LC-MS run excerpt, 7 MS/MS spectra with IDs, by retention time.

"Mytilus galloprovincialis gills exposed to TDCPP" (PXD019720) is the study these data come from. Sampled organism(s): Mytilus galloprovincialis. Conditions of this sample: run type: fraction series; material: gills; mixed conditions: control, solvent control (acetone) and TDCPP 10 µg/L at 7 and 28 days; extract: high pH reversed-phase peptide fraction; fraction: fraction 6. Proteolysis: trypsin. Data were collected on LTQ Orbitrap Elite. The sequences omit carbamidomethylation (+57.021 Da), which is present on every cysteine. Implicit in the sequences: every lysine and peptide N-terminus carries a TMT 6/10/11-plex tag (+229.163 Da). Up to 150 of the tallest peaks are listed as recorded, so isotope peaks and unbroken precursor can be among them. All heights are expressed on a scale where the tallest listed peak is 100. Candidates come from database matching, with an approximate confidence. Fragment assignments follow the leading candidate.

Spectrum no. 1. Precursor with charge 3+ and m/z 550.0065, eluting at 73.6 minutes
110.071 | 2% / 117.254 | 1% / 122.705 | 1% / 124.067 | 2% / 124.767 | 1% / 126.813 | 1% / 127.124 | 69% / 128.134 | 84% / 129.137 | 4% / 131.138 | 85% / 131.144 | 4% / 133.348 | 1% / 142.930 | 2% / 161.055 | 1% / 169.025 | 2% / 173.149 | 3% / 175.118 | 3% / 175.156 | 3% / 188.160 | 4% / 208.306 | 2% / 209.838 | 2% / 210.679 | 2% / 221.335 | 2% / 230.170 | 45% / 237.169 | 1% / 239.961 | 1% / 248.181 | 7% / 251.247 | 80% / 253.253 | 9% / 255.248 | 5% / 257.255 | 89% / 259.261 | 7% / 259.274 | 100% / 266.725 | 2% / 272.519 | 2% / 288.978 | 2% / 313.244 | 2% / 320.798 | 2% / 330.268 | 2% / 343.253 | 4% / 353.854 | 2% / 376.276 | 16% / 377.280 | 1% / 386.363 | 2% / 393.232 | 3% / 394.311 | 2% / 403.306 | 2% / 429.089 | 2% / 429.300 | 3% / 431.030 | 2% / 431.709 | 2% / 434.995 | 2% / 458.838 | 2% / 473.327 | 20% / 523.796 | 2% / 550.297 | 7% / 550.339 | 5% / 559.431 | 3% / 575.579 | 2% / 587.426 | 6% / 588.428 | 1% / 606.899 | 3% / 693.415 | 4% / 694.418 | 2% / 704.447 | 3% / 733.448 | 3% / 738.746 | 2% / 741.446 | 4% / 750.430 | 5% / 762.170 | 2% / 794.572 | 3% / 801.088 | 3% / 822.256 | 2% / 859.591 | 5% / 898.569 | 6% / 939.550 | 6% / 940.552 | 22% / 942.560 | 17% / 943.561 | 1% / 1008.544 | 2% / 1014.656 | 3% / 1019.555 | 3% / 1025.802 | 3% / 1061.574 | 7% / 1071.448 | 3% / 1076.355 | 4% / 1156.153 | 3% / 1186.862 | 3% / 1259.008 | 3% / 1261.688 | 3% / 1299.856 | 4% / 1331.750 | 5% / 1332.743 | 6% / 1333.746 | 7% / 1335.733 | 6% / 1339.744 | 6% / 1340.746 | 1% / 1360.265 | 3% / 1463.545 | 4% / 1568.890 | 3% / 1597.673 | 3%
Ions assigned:
y1 +K: 376.276
y2 +P: 473.327
y2++: 237.169
y4 +YN: 750.430
y7 +PVD: 1061.574
b1 +K: 587.426
b4 +PVD: 898.569
a1: 559.431
intact tag: 230.170
tag reporter: 127.124
tag reporter: 128.134
tag reporter: 129.137
tag reporter: 131.138
tag reporter: 131.144
y1 13C: 377.280
b1 13C: 588.428
Potential peptides:
#1 KPVDYNPK (90%)
Calculated monoisotopic mass: 1646.9964 Da; Mass error: +0.8 ppm; Species: Mytilus galloprovincialis

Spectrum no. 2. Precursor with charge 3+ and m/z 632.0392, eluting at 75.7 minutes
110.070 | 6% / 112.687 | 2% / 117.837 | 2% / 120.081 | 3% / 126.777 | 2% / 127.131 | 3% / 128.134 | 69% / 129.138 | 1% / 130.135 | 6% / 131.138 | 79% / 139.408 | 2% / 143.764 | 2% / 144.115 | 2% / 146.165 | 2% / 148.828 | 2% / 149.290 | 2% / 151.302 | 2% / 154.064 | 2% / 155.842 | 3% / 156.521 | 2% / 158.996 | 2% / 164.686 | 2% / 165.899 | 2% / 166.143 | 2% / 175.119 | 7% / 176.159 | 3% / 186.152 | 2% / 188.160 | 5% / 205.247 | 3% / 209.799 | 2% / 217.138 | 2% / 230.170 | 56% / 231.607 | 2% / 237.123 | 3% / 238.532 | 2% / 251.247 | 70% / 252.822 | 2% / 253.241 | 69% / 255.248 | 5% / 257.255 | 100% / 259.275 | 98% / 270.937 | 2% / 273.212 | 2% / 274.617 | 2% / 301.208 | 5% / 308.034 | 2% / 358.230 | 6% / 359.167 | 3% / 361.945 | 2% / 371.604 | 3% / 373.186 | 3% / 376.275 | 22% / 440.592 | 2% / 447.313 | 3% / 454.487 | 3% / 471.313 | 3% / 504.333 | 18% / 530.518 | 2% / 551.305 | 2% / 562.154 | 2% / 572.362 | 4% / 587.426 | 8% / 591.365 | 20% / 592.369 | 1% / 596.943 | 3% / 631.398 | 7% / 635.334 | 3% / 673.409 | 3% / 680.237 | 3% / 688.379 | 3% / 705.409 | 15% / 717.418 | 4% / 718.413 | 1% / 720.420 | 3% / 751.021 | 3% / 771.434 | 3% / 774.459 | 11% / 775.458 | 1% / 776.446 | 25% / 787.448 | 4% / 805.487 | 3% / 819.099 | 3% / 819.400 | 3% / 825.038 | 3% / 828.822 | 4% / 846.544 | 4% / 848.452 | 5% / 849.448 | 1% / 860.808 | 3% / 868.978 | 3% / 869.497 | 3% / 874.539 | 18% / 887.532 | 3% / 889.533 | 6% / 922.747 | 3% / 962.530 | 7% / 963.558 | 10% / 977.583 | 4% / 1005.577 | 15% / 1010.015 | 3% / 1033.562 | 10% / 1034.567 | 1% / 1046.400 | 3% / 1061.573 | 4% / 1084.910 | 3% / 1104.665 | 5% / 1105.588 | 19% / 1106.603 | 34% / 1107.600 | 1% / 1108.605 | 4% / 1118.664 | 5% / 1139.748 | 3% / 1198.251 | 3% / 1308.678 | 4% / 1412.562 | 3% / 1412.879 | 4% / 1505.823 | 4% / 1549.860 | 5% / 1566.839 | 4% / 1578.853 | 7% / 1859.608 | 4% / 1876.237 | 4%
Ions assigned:
y1 +K: 376.275
y2 +A: 447.313
y3 +G: 504.333
y4 +S: 591.365
y5 +N: 705.409
y6 +A: 776.446
y7 +I: 889.533
b1 +K: 587.426
b4 +SAE: 874.539
b5 +M: 1005.577
b6 +I: 1118.664
y5-NH3: 688.379
a4: 846.544
a5: 977.583
intact tag: 230.170
tag reporter: 127.131
tag reporter: 128.134
tag reporter: 129.138
tag reporter: 130.135
tag reporter: 131.138
y4 13C: 592.369
Potential peptides:
#1 KSAEMIANSGAK (99%)
Calculated monoisotopic mass: 1893.0962 Da; Mass error: -0.2 ppm; Species: Mytilus galloprovincialis

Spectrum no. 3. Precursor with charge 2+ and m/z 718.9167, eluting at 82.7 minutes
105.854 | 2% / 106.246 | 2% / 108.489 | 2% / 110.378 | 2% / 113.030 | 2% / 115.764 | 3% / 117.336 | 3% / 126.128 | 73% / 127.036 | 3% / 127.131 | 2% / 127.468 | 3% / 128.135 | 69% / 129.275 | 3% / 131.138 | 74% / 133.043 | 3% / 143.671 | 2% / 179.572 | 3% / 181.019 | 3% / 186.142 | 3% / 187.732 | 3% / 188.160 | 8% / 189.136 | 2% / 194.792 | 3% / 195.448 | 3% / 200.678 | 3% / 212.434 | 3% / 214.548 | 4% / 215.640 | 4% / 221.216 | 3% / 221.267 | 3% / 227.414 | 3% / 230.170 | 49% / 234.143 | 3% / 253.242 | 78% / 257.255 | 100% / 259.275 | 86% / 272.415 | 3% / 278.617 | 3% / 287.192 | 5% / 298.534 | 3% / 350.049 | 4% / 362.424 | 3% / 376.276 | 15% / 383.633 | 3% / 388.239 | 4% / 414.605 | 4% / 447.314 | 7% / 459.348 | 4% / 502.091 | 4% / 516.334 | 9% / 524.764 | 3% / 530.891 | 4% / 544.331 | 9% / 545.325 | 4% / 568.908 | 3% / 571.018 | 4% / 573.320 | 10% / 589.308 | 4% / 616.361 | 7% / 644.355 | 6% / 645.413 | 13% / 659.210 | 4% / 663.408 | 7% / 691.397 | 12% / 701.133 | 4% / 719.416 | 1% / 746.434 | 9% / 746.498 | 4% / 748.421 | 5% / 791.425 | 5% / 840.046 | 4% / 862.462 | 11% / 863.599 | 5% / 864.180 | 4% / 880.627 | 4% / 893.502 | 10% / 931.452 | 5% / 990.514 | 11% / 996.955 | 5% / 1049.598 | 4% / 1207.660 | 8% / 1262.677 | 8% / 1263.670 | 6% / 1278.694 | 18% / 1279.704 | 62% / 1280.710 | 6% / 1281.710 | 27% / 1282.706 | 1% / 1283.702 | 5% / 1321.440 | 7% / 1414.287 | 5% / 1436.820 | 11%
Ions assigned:
y1 +K: 376.276
y2 +A: 447.314
y5 +GNQ: 746.434
y6 +F: 893.502
y8 +GV: 1049.598
b1 +G: 287.192
b2 +T: 388.239
b4 +GV: 544.331
b5 +F: 691.397
b6 +G: 748.421
b7 +N: 862.462
b8 +Q: 990.514
a4: 516.334
a5: 663.408
prec: 1436.820
intact tag: 230.170
tag reporter: 126.128
tag reporter: 127.131
tag reporter: 128.135
tag reporter: 131.138
Potential peptides:
#1 GTGVFGNQAK (90%)
Calculated monoisotopic mass: 1435.8189 Da; Mass error: -0.0 ppm; Species: Mytilus galloprovincialis

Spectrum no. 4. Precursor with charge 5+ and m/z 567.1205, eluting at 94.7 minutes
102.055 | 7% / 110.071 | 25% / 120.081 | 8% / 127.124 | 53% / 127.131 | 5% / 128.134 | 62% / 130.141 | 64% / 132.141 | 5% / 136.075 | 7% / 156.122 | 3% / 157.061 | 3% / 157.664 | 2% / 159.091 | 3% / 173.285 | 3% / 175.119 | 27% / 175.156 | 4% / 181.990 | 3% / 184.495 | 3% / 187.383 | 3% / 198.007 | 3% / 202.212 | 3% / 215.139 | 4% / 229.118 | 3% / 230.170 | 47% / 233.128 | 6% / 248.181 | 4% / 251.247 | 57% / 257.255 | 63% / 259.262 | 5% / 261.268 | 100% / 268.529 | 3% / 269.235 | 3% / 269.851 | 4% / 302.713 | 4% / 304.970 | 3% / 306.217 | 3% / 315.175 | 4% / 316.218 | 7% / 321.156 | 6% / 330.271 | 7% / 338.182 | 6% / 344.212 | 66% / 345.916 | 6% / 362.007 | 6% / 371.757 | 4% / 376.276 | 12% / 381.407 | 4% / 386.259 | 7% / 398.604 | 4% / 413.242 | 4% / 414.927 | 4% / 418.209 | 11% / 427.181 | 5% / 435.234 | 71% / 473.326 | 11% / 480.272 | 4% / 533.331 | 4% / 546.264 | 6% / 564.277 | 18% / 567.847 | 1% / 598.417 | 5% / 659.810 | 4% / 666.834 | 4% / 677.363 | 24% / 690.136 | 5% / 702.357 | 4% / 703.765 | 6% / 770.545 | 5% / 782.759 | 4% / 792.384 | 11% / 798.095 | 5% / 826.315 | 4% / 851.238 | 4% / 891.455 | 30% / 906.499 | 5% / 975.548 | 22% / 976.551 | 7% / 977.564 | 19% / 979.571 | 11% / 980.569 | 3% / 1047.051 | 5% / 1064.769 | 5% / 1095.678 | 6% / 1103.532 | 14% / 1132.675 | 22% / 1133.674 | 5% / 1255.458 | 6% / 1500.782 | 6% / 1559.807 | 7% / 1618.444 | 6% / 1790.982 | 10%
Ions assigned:
y1 +R: 175.119
y2 +Y: 338.182
y3 +P: 435.234
y4 +E: 564.277
y5 +I: 677.363
y6 +D: 792.384
y7 +V: 891.455
y9 +PD: 1103.532
b1 +N: 344.212
y2-NH3: 321.156
y3-NH3: 418.209
y4-H2O: 546.264
a1: 316.218
internal PDVD: 427.181
imm E: 102.055
imm Y: 136.075
intact tag: 230.170
tag reporter: 127.124
tag reporter: 127.131
tag reporter: 128.134
tag reporter: 130.141
Potential peptides:
#1 NPPPMRPRPVKPDVDIEPYR (90%)
Calculated monoisotopic mass: 2830.5682 Da; Mass error: -0.7 ppm; Species: Mytilus galloprovincialis

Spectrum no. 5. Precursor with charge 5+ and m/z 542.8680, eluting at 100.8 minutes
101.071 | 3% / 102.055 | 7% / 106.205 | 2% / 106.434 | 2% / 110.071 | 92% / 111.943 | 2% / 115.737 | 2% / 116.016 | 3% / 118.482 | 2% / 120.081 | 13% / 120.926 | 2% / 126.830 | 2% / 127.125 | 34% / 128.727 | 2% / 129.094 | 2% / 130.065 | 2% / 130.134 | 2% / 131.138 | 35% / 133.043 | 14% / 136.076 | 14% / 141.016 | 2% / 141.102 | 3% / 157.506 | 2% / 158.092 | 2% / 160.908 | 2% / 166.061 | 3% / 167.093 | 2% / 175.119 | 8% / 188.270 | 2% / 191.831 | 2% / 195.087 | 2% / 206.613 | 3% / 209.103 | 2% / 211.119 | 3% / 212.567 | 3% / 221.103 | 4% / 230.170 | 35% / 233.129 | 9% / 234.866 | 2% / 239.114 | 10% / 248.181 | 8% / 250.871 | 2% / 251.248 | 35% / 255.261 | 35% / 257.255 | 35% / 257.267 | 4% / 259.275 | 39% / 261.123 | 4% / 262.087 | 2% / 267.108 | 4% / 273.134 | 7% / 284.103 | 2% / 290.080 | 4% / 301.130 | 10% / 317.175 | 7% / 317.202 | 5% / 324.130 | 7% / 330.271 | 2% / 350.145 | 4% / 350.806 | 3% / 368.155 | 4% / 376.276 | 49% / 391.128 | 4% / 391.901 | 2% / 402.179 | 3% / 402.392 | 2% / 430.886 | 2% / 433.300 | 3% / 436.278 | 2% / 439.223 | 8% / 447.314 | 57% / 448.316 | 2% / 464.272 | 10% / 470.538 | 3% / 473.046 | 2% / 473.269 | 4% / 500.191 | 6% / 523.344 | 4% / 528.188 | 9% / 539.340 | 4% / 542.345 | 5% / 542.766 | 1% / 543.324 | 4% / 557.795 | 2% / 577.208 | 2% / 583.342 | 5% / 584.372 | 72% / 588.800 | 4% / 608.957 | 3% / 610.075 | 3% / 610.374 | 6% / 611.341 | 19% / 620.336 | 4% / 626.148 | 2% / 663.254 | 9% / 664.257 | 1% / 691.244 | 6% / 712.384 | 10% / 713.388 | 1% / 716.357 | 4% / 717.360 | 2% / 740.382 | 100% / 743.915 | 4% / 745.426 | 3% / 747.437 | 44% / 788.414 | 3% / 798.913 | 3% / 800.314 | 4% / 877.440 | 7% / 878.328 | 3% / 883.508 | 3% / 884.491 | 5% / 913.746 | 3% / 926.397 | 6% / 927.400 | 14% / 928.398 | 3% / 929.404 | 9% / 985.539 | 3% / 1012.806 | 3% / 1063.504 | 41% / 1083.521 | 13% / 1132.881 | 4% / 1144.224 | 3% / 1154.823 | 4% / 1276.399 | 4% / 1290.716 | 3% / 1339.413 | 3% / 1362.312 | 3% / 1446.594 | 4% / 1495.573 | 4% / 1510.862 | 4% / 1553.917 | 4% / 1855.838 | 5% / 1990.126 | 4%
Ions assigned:
y1 +K: 376.276
y2 +A: 447.314
y3 +H: 584.372
y4 +Y: 747.437
y5 +H: 884.491
y6 +T: 985.539
y7++ +E: 557.795
b1 +S: 317.202
b2 +F: 464.272
b3 +F: 611.341
b4 +E: 740.382
b5 +H: 877.440
b5++: 439.223
b7 +EG: 1063.504
b8++ +L: 588.800
a2: 436.278
a3: 583.342
a4: 712.384
internal HA: 209.103
internal TH-CO: 211.119
internal TH-H2O: 221.103
internal PY-CO: 233.129
internal TH: 239.114
internal PY: 261.123
internal CE-CO: 262.087
internal EH: 267.108
internal HY-CO: 273.134
internal CE: 290.080
internal HY: 301.130
internal HEG: 324.130
internal ETH-H2O: 350.145
internal ETH: 368.155
internal CET: 391.128
internal THY: 402.179
internal CETH: 528.188
imm E: 102.055
imm H: 110.071
imm F: 120.081
imm C(cam): 133.043
imm Y: 136.076
intact tag: 230.170
tag reporter: 127.125
tag reporter: 130.134
tag reporter: 131.138
y2 13C: 448.316
a4 13C: 713.388
Potential peptides:
#1 SFFEHEGLPYCETHYHAK (99%)
Calculated monoisotopic mass: 2709.3052 Da; Mass error: -0.6 ppm; Species: Mytilus galloprovincialis

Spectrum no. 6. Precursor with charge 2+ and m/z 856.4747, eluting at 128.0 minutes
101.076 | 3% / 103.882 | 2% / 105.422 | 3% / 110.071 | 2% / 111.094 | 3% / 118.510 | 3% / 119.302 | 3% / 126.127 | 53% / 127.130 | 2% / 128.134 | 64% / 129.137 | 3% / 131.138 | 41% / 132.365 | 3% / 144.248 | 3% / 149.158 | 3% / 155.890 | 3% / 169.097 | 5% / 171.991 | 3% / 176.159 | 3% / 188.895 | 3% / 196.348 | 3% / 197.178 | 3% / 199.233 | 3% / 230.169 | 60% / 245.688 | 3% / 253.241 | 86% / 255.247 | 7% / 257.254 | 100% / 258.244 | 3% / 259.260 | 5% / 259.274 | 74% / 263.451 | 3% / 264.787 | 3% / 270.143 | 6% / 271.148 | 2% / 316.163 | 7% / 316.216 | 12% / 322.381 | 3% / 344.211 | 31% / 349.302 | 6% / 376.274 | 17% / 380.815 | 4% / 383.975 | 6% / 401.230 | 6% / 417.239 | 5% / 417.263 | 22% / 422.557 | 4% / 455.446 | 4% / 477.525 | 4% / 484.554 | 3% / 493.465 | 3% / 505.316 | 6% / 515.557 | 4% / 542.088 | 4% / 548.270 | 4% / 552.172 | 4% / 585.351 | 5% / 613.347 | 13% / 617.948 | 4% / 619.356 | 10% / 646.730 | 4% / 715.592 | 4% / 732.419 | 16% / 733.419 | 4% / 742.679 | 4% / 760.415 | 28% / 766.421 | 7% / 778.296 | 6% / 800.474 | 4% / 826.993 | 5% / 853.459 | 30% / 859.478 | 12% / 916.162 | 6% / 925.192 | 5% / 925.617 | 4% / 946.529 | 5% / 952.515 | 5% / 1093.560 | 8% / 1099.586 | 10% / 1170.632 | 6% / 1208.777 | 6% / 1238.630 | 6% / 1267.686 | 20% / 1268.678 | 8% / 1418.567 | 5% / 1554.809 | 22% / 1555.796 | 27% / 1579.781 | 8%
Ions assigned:
y1 +K: 376.274
y2 +E: 505.316
y3 +N: 619.356
y4 +F: 766.421
y5 +S: 853.459
y6 +V: 952.515
y7 +F: 1099.586
y8 +A: 1170.632
y9 +P: 1267.686
b1 +N: 344.211
b4 +TPA: 613.347
b5 +F: 760.415
b6 +V: 859.478
b7 +S: 946.529
a1: 316.216
a2: 417.263
a4: 585.351
a5: 732.419
internal TPA: 270.143
internal PAF: 316.163
intact tag: 230.169
tag reporter: 126.127
tag reporter: 127.130
tag reporter: 128.134
tag reporter: 129.137
tag reporter: 131.138
internal TPA 13C: 271.148
a5 13C: 733.419
Potential peptides:
#1 NTPAFVSFNEK (99%)
Calculated monoisotopic mass: 1710.9347 Da; Mass error: +0.1 ppm

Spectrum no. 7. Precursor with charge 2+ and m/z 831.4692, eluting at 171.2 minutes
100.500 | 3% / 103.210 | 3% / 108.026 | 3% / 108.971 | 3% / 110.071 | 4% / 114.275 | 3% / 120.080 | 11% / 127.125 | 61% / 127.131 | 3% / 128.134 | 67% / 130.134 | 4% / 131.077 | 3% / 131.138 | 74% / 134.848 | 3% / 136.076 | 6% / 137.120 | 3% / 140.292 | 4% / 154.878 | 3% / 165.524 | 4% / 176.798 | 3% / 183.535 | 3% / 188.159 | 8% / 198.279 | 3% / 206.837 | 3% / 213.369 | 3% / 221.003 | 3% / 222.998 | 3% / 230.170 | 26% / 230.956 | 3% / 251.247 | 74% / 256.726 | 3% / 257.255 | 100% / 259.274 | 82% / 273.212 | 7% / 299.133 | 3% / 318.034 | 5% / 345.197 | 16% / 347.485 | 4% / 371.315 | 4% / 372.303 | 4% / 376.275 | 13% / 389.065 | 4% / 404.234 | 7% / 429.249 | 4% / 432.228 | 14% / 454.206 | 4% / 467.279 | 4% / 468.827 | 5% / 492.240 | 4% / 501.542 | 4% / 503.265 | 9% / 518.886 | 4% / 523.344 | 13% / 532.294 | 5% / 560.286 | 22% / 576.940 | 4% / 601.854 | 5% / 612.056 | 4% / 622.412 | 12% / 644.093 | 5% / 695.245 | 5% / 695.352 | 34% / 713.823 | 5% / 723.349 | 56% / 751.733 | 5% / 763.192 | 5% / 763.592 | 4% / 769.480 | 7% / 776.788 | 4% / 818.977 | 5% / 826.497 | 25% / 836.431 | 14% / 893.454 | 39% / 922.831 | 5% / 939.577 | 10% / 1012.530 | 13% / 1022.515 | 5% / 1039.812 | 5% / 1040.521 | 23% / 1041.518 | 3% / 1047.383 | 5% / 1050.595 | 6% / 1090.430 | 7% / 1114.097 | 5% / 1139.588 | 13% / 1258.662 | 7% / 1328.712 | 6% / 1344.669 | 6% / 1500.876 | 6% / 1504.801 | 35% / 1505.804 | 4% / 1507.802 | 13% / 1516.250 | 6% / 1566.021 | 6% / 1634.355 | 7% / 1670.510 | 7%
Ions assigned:
y1 +K: 376.275
y2 +F: 523.344
y3 +V: 622.412
y4 +F: 769.480
y5 +G: 826.497
y6 +I: 939.577
b1 +D: 345.197
b2 +S: 432.228
b3 +A: 503.265
b4 +G: 560.286
b5 +Y: 723.349
b6 +I: 836.431
b7 +G: 893.454
b8 +F: 1040.521
b9 +V: 1139.588
b8-H2O: 1022.515
a2: 404.234
a4: 532.294
a5: 695.352
a8: 1012.530
imm F: 120.080
imm Y: 136.076
intact tag: 230.170
tag reporter: 127.125
tag reporter: 127.131
tag reporter: 128.134
tag reporter: 130.134
tag reporter: 131.138
b8 13C: 1041.518
Potential peptides:
#1 DSAGYIGFVFK (99%)
Calculated monoisotopic mass: 1660.9230 Da; Mass error: +0.5 ppm; Species: Mytilus galloprovincialis